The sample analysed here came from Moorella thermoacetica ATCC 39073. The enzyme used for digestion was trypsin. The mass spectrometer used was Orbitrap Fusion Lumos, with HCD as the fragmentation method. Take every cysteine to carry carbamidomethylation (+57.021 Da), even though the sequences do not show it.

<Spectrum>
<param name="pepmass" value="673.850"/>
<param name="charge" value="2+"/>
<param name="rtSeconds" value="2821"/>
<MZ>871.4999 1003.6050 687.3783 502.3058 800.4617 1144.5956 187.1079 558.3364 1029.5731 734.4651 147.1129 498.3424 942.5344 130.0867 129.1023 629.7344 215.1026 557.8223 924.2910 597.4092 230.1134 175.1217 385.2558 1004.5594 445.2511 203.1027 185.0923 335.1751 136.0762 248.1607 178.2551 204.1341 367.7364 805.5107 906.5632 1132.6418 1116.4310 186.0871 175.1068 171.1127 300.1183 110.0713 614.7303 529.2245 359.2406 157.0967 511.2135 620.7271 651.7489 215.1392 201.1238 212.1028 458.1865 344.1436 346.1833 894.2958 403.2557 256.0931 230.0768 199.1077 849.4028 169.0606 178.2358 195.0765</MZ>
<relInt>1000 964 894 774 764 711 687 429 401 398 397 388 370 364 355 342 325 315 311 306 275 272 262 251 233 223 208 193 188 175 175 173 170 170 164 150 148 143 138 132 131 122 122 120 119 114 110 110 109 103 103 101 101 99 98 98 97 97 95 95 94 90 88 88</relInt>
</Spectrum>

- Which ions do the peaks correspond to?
  y_1 +R at 175.1217, y_3 +NG at 346.1833, y_4 +V at 445.2511, y_5 +I at 558.3364, y_6 +E at 687.3783, y_7 +I at 800.4617, y_8 +A at 871.4999, y_9 +A at 942.5344, y_10 +S at 1029.5731, y_11 +D at 1144.5956, b_2 +TT at 203.1027, b_2-H2O at 185.0923, b_3-H2O at 300.1183, b_5-H2O at 458.1865, b_6-H2O at 529.2245, a_2 at 175.1068, int. SAA-H2O at 212.1028, int. SAA at 230.1134

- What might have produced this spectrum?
  * TTDSAAIEIVNGR - near certain, 99%

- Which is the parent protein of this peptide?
  Plasmid segregation actin-type ATPase ParM (Moth_0345, Q2RLL0), residues 203 to 215; number of other genes with the same peptide: 1.